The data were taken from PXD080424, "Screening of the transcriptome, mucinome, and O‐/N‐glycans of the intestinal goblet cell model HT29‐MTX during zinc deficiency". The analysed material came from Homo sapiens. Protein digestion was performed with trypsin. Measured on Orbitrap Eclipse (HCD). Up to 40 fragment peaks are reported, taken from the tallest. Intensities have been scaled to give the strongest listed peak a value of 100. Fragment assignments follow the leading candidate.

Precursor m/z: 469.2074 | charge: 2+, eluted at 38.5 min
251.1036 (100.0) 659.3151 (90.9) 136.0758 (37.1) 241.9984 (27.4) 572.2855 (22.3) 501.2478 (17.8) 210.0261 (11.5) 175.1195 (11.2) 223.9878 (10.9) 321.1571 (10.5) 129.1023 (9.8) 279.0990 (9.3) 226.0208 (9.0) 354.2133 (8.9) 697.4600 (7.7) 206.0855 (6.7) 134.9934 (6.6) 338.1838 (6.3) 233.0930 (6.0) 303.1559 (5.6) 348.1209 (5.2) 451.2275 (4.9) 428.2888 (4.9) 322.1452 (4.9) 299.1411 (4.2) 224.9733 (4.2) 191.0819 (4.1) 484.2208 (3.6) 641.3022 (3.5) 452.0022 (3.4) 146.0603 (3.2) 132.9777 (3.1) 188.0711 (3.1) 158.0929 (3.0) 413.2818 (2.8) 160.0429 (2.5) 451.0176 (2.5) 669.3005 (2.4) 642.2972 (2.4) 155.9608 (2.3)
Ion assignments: 175.12 y1 +R, 338.18 y2 +Y, 501.25 y3 +Y, 572.29 y4 +A, 659.32 y5 +S, 279.10 b2 +DY, 158.09 y1-NH3, 321.16 y2-NH3, 484.22 y3-NH3, 641.30 y5-H2O, 642.30 y5-NH3, 348.12 b3-H2O, 251.10 a2, 136.08 immonium Y
Possible peptides:
* DYSAYYR | 0.99
PTMs: none | Intensity explained: 67% | Backbone bonds with an ion: 5 of 6 | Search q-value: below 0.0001 | Protein: Keratin, type I cytoskeletal 20 (KRT20, P35900) | Location: 116-122